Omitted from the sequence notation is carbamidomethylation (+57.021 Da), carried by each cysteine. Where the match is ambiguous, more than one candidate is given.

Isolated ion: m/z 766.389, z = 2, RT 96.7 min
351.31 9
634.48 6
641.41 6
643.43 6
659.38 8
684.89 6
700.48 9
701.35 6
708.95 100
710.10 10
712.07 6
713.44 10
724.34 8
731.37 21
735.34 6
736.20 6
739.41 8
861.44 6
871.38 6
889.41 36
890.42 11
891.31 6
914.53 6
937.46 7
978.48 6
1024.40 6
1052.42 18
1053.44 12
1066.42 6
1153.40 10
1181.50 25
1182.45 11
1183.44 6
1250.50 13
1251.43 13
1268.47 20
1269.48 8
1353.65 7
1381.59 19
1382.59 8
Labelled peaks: [(351.31, "y3"), (643.43, "y5"), (978.48, "y8"), (708.95, "y11++"), (641.41, "b5"), (889.41, "b7"), (1052.42, "b8"), (1181.50, "b9"), (1268.47, "b10"), (1381.59, "b11"), (724.34, "b6-H2O"), (871.38, "b7-H2O"), (1250.50, "b10-H2O"), (1251.43, "b10-NH3"), (861.44, "a7"), (1024.40, "a8"), (1353.65, "a11"), (890.42, "b7 isotope"), (1053.44, "b8 isotope"), (1182.45, "b9 isotope"), (1269.48, "b10 isotope"), (1382.59, "b11 isotope")]
Match: DR[Label:13C(6)]EFSTFYESLK[Label:2H(4)]
Confidence: 0.99
Other contenders: nothing close
Modified residues: a heavy SILAC label on R2 and a SILAC label on K12; Molecular formula: C63[13C]6H96[2H]4N16O23; Calculated monoisotopic mass: 1530.7600 Da; Share of listed intensity explained: 72%; Source protein: Serine-protein kinase ATM (ATM, Q13315); Residues: 2137-2148; Protein's organism: Homo sapiens; Measured neutral mass: 1530.763 Da; Stretches of unproven order: R2-F4, T6-F7

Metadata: The biological source of the sample is Homo sapiens. Conditions of this sample: strain: RPE-1; material: cell lysate; extract: GFP nanotrap immunoprecipitation; silac channels: GFP (light), GFP-SNX3 (medium), GFP-SNX12 (heavy). The protease used was trypsin. Instrument: LTQ Orbitrap Velos; fragmentation: CID. Low-resolution MS/MS; allow 0.5 m/z on fragment masses.